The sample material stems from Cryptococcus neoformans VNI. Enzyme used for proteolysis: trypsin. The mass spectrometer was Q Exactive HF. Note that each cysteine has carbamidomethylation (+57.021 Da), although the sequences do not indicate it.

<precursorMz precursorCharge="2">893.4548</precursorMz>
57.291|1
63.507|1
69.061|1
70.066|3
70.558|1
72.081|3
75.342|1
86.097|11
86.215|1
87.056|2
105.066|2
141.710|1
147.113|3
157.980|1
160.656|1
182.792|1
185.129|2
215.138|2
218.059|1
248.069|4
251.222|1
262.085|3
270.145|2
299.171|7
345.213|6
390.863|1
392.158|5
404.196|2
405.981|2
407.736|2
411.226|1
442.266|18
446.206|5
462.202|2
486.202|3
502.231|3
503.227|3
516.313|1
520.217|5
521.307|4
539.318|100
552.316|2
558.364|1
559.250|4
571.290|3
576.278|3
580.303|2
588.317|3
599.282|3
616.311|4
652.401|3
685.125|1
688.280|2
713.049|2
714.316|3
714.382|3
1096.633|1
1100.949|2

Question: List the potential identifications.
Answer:
1) LANM[Oxidation]GITACWIPPPTK, 0.99

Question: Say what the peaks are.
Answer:
70.07	immonium P
86.10	immonium L/I
87.06	immonium N
147.11	y_1
185.13	b_2
215.14	int(IT)
262.09	int(NM[Oxidation])
299.17	b_3
345.21	y_3
442.27	y_4
446.21	b_4
486.20	b_5-17
503.23	b_5
521.31	y_5-18
539.32	y_5
552.32	b_6-64
588.32	a_6
599.28	b_6-17
616.31	b_6
652.40	y_6

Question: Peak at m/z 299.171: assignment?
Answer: m/z 299.171 is labelled b_3, which refers to the first 3 residues (LAN), charge 1+.

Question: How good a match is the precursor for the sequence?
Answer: The deviation from the calculated m/z of 893.4550 is -0.2 ppm.

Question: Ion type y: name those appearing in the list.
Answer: y1, y3, y4, y5 and y6.

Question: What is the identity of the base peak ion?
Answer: What appears at m/z 539.318 is y_5, namely the last 5 residues (PPPTK), charge 1+.